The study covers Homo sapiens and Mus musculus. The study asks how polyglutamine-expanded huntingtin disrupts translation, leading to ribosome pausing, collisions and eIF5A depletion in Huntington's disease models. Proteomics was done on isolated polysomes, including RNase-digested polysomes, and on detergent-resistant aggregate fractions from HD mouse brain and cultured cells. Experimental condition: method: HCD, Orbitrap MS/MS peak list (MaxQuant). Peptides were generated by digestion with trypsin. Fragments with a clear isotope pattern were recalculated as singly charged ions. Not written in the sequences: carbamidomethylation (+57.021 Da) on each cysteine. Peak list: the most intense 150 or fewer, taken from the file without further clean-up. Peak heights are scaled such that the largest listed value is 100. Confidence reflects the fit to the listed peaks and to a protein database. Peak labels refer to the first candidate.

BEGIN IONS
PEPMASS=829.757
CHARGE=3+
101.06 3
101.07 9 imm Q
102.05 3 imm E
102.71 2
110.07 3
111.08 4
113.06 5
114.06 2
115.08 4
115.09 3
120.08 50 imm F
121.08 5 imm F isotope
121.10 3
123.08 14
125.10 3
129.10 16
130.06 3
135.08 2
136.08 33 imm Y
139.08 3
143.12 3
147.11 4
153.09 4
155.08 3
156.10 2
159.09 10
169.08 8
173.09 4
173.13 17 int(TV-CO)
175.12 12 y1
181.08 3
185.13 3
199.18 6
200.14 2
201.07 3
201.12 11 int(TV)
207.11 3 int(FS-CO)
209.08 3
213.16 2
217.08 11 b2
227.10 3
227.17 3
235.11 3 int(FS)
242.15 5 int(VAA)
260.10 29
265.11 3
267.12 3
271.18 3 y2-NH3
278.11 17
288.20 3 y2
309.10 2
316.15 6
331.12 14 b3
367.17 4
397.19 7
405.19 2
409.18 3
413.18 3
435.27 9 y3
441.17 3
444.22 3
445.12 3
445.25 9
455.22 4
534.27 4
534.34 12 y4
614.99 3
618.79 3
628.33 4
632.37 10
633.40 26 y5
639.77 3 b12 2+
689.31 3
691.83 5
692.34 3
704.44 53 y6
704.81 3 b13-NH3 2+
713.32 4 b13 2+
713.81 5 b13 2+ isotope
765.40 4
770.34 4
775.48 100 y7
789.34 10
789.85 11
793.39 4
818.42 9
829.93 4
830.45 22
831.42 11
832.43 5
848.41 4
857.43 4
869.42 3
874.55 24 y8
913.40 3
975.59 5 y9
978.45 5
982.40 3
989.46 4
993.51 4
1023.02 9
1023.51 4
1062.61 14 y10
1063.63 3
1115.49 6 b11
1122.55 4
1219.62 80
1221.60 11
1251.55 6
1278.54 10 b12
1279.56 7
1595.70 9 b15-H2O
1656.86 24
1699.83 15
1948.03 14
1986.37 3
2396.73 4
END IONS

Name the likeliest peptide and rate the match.
SENLGQGDKADYFSTVAAVVFLR
Probability correct: 99%